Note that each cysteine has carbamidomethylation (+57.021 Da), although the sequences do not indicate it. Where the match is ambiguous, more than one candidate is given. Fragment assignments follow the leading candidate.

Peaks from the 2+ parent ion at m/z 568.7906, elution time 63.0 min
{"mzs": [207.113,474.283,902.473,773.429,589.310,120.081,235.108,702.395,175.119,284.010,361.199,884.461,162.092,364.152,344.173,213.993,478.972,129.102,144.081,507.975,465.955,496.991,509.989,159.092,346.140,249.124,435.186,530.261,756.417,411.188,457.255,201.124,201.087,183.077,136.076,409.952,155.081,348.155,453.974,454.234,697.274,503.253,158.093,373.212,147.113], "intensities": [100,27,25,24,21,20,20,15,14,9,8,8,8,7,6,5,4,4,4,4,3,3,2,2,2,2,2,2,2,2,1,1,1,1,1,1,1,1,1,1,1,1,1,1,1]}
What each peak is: 207.113 a_2; 474.283 y_3; 902.473 y_7; 773.429 y_6; 589.310 y_4; 120.081 F immonium; 235.108 b_2; 702.395 y_5; 175.119 y_1; 361.199 y_2; 884.461 y_7-H2O; 364.152 b_3; 344.173 y_2-NH3; 159.092 W immonium; 346.140 b_3-H2O; 435.186 b_4; 530.261 b_5-H2O; 457.255 y_3-NH3; 201.087 internal EA; 183.077 internal EA-H2O; 348.155 internal FEA; 158.093 y_1-NH3
Peptide matches:
#1 SFEALDIWR - very high
Modified residues: none | Theoretical neutral mass: 1135.5662 Da | Bond coverage: 7 of 8 | Source protein: Ras-related protein Rab-7b (RAB7B, Q96AH8) | Species: Homo sapiens | Precursor neutral mass: 1135.567 Da | Residues the ladder does not order: S1-F2

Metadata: The sample is from Homo sapiens. Fragmentation was carried out by HCD.